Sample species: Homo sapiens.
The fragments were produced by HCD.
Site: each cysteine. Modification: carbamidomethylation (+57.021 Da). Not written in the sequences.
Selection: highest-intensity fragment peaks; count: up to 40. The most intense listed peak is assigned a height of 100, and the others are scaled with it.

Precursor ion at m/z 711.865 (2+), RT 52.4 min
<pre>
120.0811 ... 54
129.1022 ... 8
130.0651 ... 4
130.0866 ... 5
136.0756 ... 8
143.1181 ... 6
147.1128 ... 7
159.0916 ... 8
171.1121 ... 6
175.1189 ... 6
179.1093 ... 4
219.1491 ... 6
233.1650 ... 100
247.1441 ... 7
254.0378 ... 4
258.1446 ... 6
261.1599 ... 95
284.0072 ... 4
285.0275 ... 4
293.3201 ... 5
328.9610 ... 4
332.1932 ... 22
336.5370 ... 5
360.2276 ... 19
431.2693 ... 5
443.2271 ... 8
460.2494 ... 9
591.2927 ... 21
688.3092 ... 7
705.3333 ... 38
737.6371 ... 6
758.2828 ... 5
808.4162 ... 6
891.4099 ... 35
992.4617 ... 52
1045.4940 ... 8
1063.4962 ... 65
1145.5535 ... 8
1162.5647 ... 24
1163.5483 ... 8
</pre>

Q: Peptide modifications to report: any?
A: Negative.

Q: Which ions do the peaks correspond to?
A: [(147.1128, "y1"), (332.1932, "y3"), (460.2494, "y4"), (591.2927, "y5"), (705.3333, "y6"), (891.4099, "y7"), (992.4617, "y8"), (1063.4962, "y9"), (1162.5647, "y10"), (261.1599, "b2"), (360.2276, "b3"), (431.2693, "b4"), (129.1022, "y1-H2O"), (130.0866, "y1-NH3"), (258.1446, "y2-NH3"), (443.2271, "y4-NH3"), (688.3092, "y6-NH3"), (1045.4940, "y9-H2O"), (233.1650, "a2"), (143.1181, "int(VA-CO)"), (171.1121, "int(VA)"), (219.1491, "int(FV-CO)"), (247.1441, "int(FV)"), (120.0811, "immonium F"), (159.0916, "immonium W")]

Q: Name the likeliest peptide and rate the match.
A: LFVATWNMQGQK
How sure: confident, 99%
Not ruled out: none close

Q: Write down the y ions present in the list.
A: y1, y3, y4, y5, y6, y7, y8, y9 and y10.